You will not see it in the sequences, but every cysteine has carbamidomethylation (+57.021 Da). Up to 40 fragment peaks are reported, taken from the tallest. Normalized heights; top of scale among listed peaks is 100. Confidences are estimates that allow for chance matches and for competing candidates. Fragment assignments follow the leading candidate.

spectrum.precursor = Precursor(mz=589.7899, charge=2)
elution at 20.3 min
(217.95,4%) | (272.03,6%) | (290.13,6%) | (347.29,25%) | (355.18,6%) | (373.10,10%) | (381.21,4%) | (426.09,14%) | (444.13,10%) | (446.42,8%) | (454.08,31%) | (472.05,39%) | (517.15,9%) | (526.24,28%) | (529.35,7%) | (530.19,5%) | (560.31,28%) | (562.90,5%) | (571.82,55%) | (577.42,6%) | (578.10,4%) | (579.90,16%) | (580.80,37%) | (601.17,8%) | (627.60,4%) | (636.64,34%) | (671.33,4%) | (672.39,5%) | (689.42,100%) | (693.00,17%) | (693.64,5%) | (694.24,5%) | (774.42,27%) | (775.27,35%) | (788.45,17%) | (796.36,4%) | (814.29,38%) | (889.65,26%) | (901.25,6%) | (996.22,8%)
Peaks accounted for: 347.29 [y3] | 446.42 [y4] | 560.31 [y5] | 689.42 [y6] | 788.45 [y7] | 889.65 [y8] | 290.13 [b2] | 671.33 [y6-H2O] | 672.39 [y6-NH3] | 272.03 [b2-H2O] | 373.10 [b3-H2O] | 472.05 [b4-H2O] | 601.17 [b5-H2O] | 814.29 [b7-H2O] | 901.25 [b8-H2O] | 580.80 [precursor-H2O(2+)]
Call: ECTVENVSLK
Estimated confidence: 0.99
Molecular formula: C48H83N13O19S | Calculated mass: 1177.5649 Da | Mass error: +0.3 ppm | Cleavages seen: 6 of 9 | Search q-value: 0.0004 | Source protein: Inosine-5'-monophosphate dehydrogenase (guaB, A0A136WHR1) | Residues: 25-34 | Residues whose order the peaks leave open: E1-C2, S8-K10

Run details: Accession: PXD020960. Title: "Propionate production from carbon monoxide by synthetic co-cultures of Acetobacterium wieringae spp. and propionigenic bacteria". The study covers Acetobacterium wieringae and Anaerotignum neopropionicum DSM 3847. The sample: strain: Acetobacterium wieringae strain JM + Anaerotignum neopropionicum DSM 3847; material: cell pellet; treatment: carbon monoxide with 20 mM acetate; medium: basal medium with 1 mM formate, 0.1 g/L yeast extract, 20 mM acetate, CO/N2/CO2 (50:30:20) headspace; time: day 15; extract: SDS lysate, in-gel trypsin digest; fraction: gel slice 1. Enzymatic digestion was performed using trypsin. Fragmentation was carried out by CID, with LTQ Orbitrap as the instrument. MS2 resolution: low (0.5 m/z tolerance).